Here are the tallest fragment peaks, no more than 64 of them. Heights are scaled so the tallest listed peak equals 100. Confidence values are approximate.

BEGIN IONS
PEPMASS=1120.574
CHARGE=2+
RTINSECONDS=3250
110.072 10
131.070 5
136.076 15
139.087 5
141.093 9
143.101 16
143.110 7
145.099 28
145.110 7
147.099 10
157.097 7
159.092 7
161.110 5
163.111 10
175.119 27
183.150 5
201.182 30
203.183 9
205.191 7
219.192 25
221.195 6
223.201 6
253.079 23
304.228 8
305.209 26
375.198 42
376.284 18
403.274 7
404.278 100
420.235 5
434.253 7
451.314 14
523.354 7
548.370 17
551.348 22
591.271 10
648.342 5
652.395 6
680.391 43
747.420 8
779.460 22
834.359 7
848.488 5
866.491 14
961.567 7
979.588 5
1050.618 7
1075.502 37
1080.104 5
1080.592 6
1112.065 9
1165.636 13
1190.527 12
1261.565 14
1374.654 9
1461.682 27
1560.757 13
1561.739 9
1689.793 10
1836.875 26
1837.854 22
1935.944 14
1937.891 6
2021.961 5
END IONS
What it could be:
#1 (itraq8)-VFEVSLADLQNETDAER - confident
Elemental formula: C89[13C]7H154N25[15N]O35; From protein: Small ribosomal subunit protein eS1 (C7M84_002597, A0A3R7MJX1); Taxon: Penaeus vannamei
Ions assigned: 175.119 is y1, 375.198 is y3, 376.284 is a1, 404.278 is b1, 523.354 is a2, 551.348 is b2, 591.271 is y5, 652.395 is a3, 680.391 is b3, 779.460 is b4, 834.359 is y7, 848.488 is b5-18, 866.491 is b5, 961.567 is b6-18, 979.588 is b6, 1050.618 is b7, 1075.502 is y9, 1112.065 is prec-17^2+, 1165.636 is b8, 1190.527 is y10, 1261.565 is y11, 1374.654 is y12, 1461.682 is y13, 1560.757 is y14, 1689.793 is y15, 1836.875 is y16

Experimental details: The origin of the sample is Penaeus vannamei. Sample details: material: hepatopancreas; treatment: white spot syndrome virus infection; time: 12 h post infection. Proteolysis: trypsin. The instrument was Q Exactive HF.